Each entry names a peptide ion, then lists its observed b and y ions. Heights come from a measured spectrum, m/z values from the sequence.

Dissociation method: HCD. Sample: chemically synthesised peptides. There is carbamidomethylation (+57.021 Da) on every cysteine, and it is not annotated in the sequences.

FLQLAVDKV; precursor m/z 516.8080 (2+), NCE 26
[
118.086 (3.1%) "y1"
246.181 (11.3%) "y2"
261.160 (44.8%) "b2"
266.160 (2.4%) "y5 2+"
361.208 (21.6%) "y3"
386.732 (10.9%) "y7 2+"
389.218 (39.5%) "b3"
443.274 (7.5%) "y8 2+"
458.269 (1.5%) "b8 2+"
460.277 (20.8%) "y4"
502.302 (8.8%) "b4"
531.314 (49.1%) "y5"
573.340 (8.4%) "b5"
644.398 (63.3%) "y6"
672.408 (5.9%) "b6"
772.456 (100.0%) "y7"
787.435 (3.5%) "b7"
885.540 (15.7%) "y8"
915.530 (1.5%) "b8"
]

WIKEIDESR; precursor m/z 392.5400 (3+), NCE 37
[
175.119 (40.4%) "y1"
253.614 (0.6%) "y4 2+"
262.151 (100.0%) "y2"
300.171 (3.8%) "b2"
391.194 (80.1%) "y3"
428.266 (0.7%) "b3"
438.725 (7.2%) "y7 2+"
506.221 (67.0%) "y4"
557.308 (5.5%) "b4"
619.305 (44.1%) "y5"
748.347 (77.1%) "y6"
876.442 (9.7%) "y7"
]

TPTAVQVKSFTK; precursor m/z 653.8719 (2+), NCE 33
[
147.113 (25.4%) "y1"
199.108 (59.2%) "b2"
248.160 (28.5%) "y2"
300.155 (17.8%) "b3"
371.193 (45.6%) "b4"
395.229 (10.5%) "y3"
419.245 (4.1%) "y7 2+"
468.779 (14.2%) "y8 2+"
470.261 (21.7%) "b5"
482.261 (43.5%) "y4"
504.298 (11.9%) "y9 2+"
554.822 (32.7%) "y10 2+"
580.819 (2.0%) "b11 2+"
598.320 (12.7%) "b6"
603.348 (100.0%) "y11 2+"
610.356 (40.7%) "y5"
697.388 (12.8%) "b7"
709.424 (41.2%) "y6"
825.483 (4.0%) "b8"
837.483 (66.7%) "y7"
912.515 (2.7%) "b9"
936.551 (63.9%) "y8"
1007.588 (51.9%) "y9"
1059.583 (4.9%) "b10"
1108.636 (60.1%) "y10"
1160.631 (3.4%) "b11"
1205.689 (4.0%) "y11"
]

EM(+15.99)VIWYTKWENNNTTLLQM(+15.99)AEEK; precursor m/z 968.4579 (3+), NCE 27
[
147.113 (14.8%) "y1"
276.155 (14.2%) "y2"
277.085 (97.9%) "b2"
376.154 (100.0%) "b3"
476.235 (23.4%) "y4"
489.238 (50.7%) "b4"
489.252 (50.7%) "y8 2+"
623.271 (27.0%) "y5"
675.317 (25.0%) "b5"
751.329 (51.7%) "y6"
838.380 (20.1%) "b6"
864.413 (82.5%) "y7"
977.497 (43.2%) "y8"
982.973 (26.0%) "y16 2+"
1033.497 (21.9%) "y17 2+"
1078.545 (53.5%) "y9"
1115.028 (27.5%) "y18 2+"
1179.593 (27.3%) "y10"
1208.068 (99.0%) "y19 2+"
1264.610 (36.6%) "y20 2+"
1293.635 (16.4%) "y11"
1314.144 (21.5%) "y21 2+"
]

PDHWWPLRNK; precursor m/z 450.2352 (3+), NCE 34
[
147.113 (3.4%) "y1"
213.087 (4.8%) "b2"
261.156 (2.0%) "y2"
268.616 (3.2%) "b4 2+"
314.200 (19.8%) "y5 2+"
350.146 (34.3%) "b3"
361.656 (9.6%) "b5 2+"
407.240 (1.3%) "y6 2+"
417.257 (7.5%) "y3"
530.341 (16.5%) "y4"
536.225 (13.8%) "b4"
568.809 (4.6%) "y8 2+"
601.796 (0.6%) "b9 2+"
626.323 (3.4%) "y9 2+"
627.394 (100.0%) "y5"
722.305 (2.8%) "b5"
813.473 (11.7%) "y6"
999.552 (6.0%) "y7"
]

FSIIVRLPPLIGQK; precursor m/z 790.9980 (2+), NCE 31
[
147.113 (52.9%) "y1"
235.108 (19.2%) "b2"
275.171 (18.1%) "y2"
332.193 (100.0%) "y3"
348.192 (19.1%) "b3"
433.279 (4.1%) "y8 2+"
445.277 (41.9%) "y4"
461.276 (10.5%) "b4"
463.795 (9.0%) "b8 2+"
512.321 (11.7%) "b9 2+"
558.361 (3.8%) "y5"
560.864 (6.3%) "y10 2+"
568.863 (9.4%) "b10 2+"
617.406 (11.4%) "y11 2+"
625.405 (6.3%) "b11 2+"
653.916 (5.6%) "b12 2+"
655.414 (18.3%) "y6"
673.948 (11.1%) "y12 2+"
716.445 (43.6%) "b6"
717.464 (23.7%) "y13 2+"
752.466 (68.4%) "y7"
829.529 (62.4%) "b7"
865.551 (14.1%) "y8"
926.582 (13.3%) "b8"
1021.652 (18.3%) "y9"
1120.720 (24.3%) "y10"
1136.719 (57.1%) "b10"
1233.804 (10.5%) "y11"
1249.803 (62.3%) "b11"
1306.825 (37.6%) "b12"
1434.883 (17.6%) "b13"
]